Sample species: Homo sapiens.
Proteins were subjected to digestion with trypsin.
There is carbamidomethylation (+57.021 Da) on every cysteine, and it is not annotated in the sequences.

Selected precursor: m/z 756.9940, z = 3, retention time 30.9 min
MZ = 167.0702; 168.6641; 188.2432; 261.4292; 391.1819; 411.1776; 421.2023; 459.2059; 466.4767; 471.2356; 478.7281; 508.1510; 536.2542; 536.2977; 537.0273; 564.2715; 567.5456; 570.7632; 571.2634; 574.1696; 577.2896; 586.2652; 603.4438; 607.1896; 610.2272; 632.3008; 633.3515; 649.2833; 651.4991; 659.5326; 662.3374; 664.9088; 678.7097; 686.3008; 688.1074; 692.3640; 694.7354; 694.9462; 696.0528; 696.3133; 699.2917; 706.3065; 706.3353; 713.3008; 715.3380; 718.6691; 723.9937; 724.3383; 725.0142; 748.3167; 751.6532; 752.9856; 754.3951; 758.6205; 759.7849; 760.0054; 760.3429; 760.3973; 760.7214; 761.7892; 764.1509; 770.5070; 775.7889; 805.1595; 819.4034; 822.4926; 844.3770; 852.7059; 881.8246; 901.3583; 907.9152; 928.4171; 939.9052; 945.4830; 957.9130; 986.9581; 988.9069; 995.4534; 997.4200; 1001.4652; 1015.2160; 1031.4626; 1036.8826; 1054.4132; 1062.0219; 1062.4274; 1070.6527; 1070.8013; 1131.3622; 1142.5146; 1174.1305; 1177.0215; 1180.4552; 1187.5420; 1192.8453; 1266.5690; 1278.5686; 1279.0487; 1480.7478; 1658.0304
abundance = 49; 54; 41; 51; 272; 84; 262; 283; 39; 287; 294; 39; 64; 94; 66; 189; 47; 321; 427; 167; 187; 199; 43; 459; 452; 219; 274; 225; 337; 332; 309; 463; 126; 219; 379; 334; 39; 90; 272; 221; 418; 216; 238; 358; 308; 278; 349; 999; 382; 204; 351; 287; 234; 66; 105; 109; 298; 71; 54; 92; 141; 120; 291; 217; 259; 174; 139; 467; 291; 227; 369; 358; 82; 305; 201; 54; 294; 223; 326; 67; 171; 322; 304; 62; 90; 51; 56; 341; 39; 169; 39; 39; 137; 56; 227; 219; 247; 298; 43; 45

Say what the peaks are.
391.18 → y3 +DEK
706.31 → y5 +WE
819.40 → y6 +I
1031.46 → y8 +PD
713.30 → y12²⁺
715.34 → b6
844.38 → b7 +E
536.25 → b10²⁺ +GIG
939.91 → b16²⁺
997.42 → b17²⁺ +D
459.21 → y7-NH3²⁺
1180.46 → y9-H2O
907.92 → y16-H3PO4²⁺
570.76 → b11-H3PO4²⁺
988.91 → b17-NH3²⁺
724.34 → p-H3PO4³⁺
571.26 → b11-H3PO4²⁺ iso1

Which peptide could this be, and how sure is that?
RAEDKDEGIGS(+79.97)PDIWEDEK
Confidence: 99%

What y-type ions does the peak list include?
y3, y5, y6, y8 and y12.

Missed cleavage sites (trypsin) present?
Missed after R1 and K5; count 2.

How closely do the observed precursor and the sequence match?
The calculated m/z equals 756.9934; accordingly, the error equals +0.8 ppm.

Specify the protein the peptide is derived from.
Transcription factor AP-4 (TFAP4, Q01664), residues 129 to 147.